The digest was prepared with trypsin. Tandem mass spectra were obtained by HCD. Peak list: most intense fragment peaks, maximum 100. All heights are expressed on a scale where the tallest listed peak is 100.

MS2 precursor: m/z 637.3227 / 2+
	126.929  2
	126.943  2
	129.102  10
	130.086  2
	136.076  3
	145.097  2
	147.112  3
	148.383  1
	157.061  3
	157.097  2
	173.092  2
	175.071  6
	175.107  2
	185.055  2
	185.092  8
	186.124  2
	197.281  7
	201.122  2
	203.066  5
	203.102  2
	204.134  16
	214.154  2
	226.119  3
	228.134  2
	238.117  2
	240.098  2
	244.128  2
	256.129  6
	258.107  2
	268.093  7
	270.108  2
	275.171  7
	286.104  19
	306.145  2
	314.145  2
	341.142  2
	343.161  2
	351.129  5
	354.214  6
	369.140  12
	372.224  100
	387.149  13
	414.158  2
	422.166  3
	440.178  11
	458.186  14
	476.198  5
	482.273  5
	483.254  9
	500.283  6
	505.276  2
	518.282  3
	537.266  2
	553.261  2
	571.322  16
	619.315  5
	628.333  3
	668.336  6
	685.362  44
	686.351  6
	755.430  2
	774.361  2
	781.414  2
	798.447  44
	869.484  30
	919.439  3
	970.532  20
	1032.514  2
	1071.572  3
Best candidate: DSTTALNAQPAGK
ID confidence: 99%
Alternative assignments: none
Modifications: none
Calculated mass: 1272.6310 Da
Intensity explained: 78%
Backbone bonds with an ion: 11 of 12
Measured neutral mass: 1272.631 Da
Order not shown by the fragments: D1-S2
Fragment matches:
y1+ 147.112
y2+ 204.134
y3+ 275.171
y4+ 372.224
y5+ 500.283
y6+ 571.322
y7+ 685.362
y8+ 798.447
y9+ 869.484
y10+ 970.532
y11+ 1071.572
b2+ 203.066
b5+ 476.198
b8+ 774.361
y1-H2O+ 129.102
y1-NH3+ 130.086
y2-H2O+ 186.124
y4-H2O+ 354.214
y5-NH3+ 483.254
y7-NH3+ 668.336
y8-NH3+ 781.414
b2-H2O+ 185.055
b3-H2O+ 286.104
b4-H2O+ 387.149
b5-H2O+ 458.186
a2+ 175.071
internal-TA-CO 145.097
internal-TA 173.092
internal-TT-CO 175.107
internal-TT-H2O 185.092
internal-TT 203.102
internal-QP 226.119
internal-LN 228.134
internal-NAQ 314.145